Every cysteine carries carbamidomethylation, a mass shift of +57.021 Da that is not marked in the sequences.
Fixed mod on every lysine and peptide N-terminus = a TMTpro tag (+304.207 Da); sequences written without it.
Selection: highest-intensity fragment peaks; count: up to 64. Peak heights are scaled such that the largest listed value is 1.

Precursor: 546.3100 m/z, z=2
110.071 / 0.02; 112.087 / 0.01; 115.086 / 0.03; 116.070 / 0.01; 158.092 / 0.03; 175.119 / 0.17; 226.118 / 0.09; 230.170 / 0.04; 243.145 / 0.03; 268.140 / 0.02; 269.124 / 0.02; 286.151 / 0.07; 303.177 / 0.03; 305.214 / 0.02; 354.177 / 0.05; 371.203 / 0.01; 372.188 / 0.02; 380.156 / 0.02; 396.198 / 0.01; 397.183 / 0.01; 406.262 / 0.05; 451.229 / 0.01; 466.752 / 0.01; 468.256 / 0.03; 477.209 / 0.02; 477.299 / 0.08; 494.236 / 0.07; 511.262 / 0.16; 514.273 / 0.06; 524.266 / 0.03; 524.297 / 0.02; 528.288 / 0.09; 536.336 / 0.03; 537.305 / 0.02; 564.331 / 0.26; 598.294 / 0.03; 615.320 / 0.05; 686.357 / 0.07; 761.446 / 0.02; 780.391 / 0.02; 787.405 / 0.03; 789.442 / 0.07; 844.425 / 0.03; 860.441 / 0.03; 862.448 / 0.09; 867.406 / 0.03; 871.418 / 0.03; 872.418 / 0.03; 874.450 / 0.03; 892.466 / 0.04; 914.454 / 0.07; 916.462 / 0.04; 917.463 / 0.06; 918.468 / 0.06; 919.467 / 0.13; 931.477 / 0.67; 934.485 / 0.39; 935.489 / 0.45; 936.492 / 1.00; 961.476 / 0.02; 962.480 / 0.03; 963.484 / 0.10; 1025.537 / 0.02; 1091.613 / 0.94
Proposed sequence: TASPQQR, very strong, 99%
Modified residues: only the fixed ones
Precursor mass error: -0.1 ppm
Cleavages seen: 5 of 6
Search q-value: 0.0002
Protein match: CCR4-NOT transcription complex subunit 1 (Cnot1, Q6ZQ08)
Stretches of unproven order: P4-Q5
Annotation: {"175.119": "y1 +R", "303.177": "y2 +Q", "528.288": "y4 +PQ", "615.320": "y5 +S", "686.357": "y6 +A", "406.262": "b1 +T", "477.299": "b2 +A", "564.331": "b3 +S", "789.442": "b5 +PQ", "158.092": "y1-NH3", "286.151": "y2-NH3", "511.262": "y4-NH3", "598.294": "y5-NH3", "536.336": "a3", "761.446": "a5", "537.305": "precursor-H2O^2+", "1091.613": "precursor", "112.087": "immonium R-NH3", "305.214": "cleaved tag"}

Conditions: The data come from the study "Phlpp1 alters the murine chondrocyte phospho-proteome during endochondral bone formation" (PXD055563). The biological source of the sample is Mus musculus. Sample details: material: chondrocytes; extract: total protein (unenriched); fraction: 07. The protease here was trypsin. Spectrometer: Orbitrap Fusion Lumos.